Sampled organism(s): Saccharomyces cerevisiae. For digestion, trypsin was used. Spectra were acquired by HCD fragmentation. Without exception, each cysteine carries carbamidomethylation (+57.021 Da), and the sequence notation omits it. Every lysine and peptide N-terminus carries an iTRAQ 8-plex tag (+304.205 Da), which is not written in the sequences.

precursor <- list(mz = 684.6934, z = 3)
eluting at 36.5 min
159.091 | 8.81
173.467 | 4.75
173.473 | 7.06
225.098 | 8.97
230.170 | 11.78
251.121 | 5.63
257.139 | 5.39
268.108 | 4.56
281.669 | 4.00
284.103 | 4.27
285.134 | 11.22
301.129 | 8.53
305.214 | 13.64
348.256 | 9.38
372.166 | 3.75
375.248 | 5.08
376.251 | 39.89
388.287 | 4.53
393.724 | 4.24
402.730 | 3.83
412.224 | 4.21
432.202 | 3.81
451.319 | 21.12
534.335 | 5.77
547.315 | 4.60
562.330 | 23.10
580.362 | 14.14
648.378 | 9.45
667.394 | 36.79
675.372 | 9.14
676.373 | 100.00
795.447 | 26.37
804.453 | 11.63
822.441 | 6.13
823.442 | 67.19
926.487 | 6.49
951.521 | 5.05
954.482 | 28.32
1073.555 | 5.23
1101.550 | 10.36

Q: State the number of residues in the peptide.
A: It contains 11 residues.

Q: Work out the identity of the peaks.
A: y1 at 451.319, y2 at 580.362, y3 at 667.394, y4 at 804.453, y4++ at 402.730, y5 at 951.521, b1 at 376.251, b2 at 562.330, b3 at 676.373, b4 at 823.442, b5 at 954.482, b6 at 1101.550, y4-H2O++ at 393.724, a1 at 348.256, a2 at 534.335, a3 at 648.378, a4 at 795.447, a5 at 926.487, a6 at 1073.555, internal-HS at 225.098, internal-FH-CO at 257.139, internal-FH at 285.134, internal-WN at 301.129, internal-FHS at 372.166, internal-FFH at 432.202, immonium W at 159.091, intact tag at 305.214

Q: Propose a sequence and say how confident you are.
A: AWNFMFFHSEK [high]